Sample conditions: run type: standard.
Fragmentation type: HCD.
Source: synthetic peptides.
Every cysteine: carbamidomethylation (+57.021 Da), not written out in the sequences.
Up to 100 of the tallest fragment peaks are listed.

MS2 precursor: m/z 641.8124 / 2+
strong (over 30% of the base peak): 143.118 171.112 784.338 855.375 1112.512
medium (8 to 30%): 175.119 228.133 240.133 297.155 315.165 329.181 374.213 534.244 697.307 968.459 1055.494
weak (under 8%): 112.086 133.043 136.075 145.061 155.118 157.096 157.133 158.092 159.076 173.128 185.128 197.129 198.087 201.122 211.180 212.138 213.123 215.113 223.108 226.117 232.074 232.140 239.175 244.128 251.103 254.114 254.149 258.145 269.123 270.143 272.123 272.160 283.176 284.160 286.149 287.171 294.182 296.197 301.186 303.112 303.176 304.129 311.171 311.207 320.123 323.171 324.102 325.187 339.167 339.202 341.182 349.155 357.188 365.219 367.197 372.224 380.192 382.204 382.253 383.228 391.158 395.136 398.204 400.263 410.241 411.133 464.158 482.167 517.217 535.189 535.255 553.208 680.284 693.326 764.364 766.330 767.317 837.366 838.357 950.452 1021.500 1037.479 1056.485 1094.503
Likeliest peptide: AVGSLASYCAAGR 0.99
Chemical formula: C53H87N17O18S
Theoretical neutral mass: 1281.6136 Da
Bonds covered: 11 of 12
Precursor neutral mass: 1281.610 Da
Order taken from the database: A1-V2
Assignments: 112.09 [imm R-NH3] | 133.04 [imm C(cam)] | 136.08 [imm Y] | 143.12 [a2] | 145.06 [internal GS] | 157.10 [internal VG] | 157.13 [internal LA-CO] | 158.09 [y1-NH3] | 159.08 [internal AS] | 171.11 [b2] | 173.13 [internal SL-CO] | 175.12 [y1] | 185.13 [internal LA] | 201.12 [internal SL] | 215.11 [y2-NH3] | 223.11 [internal SY-CO] | 226.12 [internal VGS-H2O] | 228.13 [b3] | 232.07 [internal CA] | 232.14 [y2] | 240.13 [internal GSL-H2O] | 244.13 [internal VGS] | 251.10 [internal SY] | 254.15 [internal SLA-H2O] | 258.15 [internal GSL] | 272.16 [internal SLA] | 286.15 [y3-NH3] | 287.17 [a4] | 297.16 [b4-H2O] | 303.11 [internal CAA] | 303.18 [y3] | 315.17 [b4] | 324.10 [internal YC] | 329.18 [internal GSLA] | 349.16 [y6++] | 357.19 [y4-NH3] | 374.21 [y4] | 395.14 [internal YCA] | 410.24 [b5-H2O] | 411.13 [internal SYC] | 482.17 [internal ASYC] | 517.22 [y5-NH3] | 534.24 [y5] | 680.28 [y6-NH3] | 697.31 [y6] | 766.33 [y7-H2O] | 767.32 [y7-NH3] | 784.34 [y7] | 837.37 [y8-H2O] | 855.38 [y8] | 950.45 [y9-H2O] | 968.46 [y9] | 1037.48 [y10-H2O] | 1055.49 [y10] | 1094.50 [y11-H2O] | 1112.51 [y11]